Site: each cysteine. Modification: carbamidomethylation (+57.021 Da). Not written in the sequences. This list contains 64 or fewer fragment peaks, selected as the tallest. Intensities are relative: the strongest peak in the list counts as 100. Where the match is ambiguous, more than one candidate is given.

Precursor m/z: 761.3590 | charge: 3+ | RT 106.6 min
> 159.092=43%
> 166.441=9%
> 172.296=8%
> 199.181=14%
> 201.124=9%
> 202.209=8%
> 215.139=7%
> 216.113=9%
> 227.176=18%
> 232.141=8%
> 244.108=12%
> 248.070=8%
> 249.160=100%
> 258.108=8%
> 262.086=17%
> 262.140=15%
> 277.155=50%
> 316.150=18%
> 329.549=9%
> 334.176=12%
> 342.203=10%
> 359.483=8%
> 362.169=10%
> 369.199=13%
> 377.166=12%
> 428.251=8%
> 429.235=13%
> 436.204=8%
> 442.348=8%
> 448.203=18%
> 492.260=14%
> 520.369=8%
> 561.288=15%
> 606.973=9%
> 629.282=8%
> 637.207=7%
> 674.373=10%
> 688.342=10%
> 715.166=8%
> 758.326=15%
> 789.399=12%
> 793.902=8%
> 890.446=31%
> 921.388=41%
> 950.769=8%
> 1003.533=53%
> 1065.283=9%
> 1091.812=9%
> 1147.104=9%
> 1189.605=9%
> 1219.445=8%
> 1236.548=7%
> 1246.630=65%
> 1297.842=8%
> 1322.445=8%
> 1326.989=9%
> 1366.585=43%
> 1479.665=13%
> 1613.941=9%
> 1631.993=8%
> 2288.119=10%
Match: TCSDLLIIMSNLYEMEHGR
How sure: strong, 90%
PTMs: only the fixed ones; Calculated monoisotopic mass: 2281.0541 Da; Matched intensity: 16%; Observed mass: 2281.055 Da; Residues the ladder does not order: T1-C2, S3-I7, M9-L12, M15-E16, G18-R19
Peak labels: 232.141 = y2, 262.086 = b2, 369.199 = y3, 629.282 = y5, 758.326 = y6, 921.388 = y7, 1366.585 = y11, 1479.665 = y12

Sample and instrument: Digestion was done with trypsin. Instrument = Q Exactive.